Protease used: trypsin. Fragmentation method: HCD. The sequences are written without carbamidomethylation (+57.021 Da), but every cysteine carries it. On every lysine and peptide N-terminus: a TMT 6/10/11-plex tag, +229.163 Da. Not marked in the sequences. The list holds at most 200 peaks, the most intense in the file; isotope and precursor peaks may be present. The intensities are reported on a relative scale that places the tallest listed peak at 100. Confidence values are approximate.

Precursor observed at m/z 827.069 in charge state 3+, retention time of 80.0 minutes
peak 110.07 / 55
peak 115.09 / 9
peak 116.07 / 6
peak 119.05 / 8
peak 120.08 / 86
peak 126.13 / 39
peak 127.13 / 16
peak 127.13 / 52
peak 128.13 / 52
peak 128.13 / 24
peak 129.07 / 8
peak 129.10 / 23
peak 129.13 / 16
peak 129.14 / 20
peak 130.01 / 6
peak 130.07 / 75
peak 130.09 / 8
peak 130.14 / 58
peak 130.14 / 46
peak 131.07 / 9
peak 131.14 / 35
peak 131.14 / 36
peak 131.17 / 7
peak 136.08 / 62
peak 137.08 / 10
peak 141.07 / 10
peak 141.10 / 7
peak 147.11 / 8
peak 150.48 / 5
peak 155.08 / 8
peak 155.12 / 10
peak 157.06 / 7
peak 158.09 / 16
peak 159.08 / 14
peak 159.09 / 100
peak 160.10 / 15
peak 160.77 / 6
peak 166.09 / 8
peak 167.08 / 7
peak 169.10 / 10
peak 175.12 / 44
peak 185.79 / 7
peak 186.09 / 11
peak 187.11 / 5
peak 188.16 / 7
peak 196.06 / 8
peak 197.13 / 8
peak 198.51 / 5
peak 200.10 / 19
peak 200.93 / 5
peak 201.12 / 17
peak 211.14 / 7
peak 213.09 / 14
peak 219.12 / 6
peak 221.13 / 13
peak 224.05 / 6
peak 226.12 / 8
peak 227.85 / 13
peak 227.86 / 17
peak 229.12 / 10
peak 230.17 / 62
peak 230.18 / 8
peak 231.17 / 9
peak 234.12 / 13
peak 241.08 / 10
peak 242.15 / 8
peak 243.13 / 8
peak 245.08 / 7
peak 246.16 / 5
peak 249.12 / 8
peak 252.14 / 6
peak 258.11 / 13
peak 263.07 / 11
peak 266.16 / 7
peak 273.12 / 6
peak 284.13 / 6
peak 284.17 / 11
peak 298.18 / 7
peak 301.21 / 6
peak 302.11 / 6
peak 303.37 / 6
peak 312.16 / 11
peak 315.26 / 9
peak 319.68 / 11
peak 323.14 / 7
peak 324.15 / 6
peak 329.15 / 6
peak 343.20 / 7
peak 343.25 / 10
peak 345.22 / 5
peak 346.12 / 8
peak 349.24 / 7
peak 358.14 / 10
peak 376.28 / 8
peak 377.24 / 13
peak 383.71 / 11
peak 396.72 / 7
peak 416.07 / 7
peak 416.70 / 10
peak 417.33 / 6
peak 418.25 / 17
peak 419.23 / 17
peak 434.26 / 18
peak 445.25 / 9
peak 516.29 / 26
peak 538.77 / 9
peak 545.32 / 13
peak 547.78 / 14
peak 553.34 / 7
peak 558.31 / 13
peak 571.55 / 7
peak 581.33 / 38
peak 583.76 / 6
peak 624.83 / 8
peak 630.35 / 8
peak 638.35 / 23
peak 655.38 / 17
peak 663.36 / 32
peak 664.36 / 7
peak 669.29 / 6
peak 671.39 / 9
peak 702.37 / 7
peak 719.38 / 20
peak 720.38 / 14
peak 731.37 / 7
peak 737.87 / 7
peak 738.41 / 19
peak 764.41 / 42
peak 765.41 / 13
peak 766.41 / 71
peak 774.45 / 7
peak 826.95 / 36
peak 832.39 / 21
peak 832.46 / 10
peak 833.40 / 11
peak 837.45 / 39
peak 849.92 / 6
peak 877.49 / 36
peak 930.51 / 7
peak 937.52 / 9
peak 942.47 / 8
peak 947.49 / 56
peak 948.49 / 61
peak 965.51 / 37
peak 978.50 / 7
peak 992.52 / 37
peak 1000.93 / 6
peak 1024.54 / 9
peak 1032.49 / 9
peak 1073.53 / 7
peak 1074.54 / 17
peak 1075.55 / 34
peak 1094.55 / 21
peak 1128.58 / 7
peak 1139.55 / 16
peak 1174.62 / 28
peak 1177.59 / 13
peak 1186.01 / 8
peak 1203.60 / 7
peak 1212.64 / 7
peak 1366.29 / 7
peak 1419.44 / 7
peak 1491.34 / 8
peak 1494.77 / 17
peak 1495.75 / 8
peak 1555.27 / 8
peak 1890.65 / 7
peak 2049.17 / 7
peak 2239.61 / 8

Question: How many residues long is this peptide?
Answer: Residues: 20.

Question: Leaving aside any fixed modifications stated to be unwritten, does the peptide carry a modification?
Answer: Yes, the peptide is modified: oxidation on M9 and oxidation on M11.

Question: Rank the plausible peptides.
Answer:
  FGFGQAQEM[+15.9949]VM[+15.9949]DLTFAQAAR - 0.99

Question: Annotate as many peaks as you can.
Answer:
120.08 imm. F
766.41 b5
230.17 intact tag
948.49 b7-H2O iso1
130.14 reporter ion
947.49 b7-H2O
128.13 reporter ion
127.13 reporter ion
130.14 reporter ion
175.12 y1
764.41 y7
837.45 b6
126.13 reporter ion
581.33 b3
992.52 y9
965.51 b7
131.14 reporter ion
877.49 y8
131.14 reporter ion
1075.55 y10-CH4SO
663.36 y6
1174.62 y11-CH4SO
516.29 y5
128.13 reporter ion
638.35 b4
1094.55 b8
129.14 reporter ion
738.41 a5
434.26 b2
129.13 reporter ion
158.09 y1-NH3
127.13 reporter ion
1139.55 y10
1177.59 b9-CH4SO
765.41 y7 iso1
377.24 b1
445.25 y4
937.52 a7
231.17 intact tag iso1
664.36 y6 iso1
553.34 a3
349.24 a1
329.15 int(AQE)
246.16 y2

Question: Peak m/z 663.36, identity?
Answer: The peak at m/z 663.36 is the ion y6, which here means the last 6 residues (FAQAAR), charge 1+.